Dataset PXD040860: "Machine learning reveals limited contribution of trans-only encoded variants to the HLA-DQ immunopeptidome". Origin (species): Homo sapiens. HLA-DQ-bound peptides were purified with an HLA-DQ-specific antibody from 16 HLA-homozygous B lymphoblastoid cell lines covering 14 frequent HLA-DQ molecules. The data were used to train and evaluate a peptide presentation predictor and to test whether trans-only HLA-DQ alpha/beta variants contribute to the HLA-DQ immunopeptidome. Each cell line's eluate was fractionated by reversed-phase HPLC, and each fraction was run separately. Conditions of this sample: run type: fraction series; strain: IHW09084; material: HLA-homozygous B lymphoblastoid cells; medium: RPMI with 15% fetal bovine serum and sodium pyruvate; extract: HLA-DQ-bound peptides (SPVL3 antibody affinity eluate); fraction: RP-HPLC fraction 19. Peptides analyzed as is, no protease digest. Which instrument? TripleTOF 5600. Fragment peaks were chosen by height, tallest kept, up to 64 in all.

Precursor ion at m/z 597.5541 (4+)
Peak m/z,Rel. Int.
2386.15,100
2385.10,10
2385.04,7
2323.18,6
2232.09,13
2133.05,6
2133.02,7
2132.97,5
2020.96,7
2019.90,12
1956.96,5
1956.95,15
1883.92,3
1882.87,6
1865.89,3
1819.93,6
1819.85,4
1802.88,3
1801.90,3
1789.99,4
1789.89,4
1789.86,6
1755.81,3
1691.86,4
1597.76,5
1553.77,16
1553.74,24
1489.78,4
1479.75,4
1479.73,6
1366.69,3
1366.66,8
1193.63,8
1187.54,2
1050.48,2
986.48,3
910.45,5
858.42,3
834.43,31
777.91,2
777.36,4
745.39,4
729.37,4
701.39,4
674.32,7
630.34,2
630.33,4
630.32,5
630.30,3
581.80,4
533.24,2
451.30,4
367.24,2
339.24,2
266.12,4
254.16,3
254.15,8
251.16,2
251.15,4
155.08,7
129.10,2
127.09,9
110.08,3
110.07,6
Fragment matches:
- 834.43: y7
- 1366.66: y12
- 1479.75: y13 +I
- 1755.81: y15 +EM(+15.99)
- 1883.92: y16 +Q
- 2020.96: y17 +H
- 674.32: y17+++
- 155.08: b2 +GP
- 254.15: b3 +V
- 367.24: b4 +I
- 1553.74: b14
- 1865.89: y16-H2O
- 1956.95: y17-CH4SO
- 127.09: a2
- 339.24: a4
- 110.07: H immonium
Candidates:
  GPVIHQEM(+15.99)IGGFRDTREKDVS (0.90)
Modifications: oxidation on M8
Theoretical neutral mass: 2386.1699 Da
Precursor mass error: +7.3 ppm
Share of listed intensity explained: 30%
Bond coverage: 8 of 20
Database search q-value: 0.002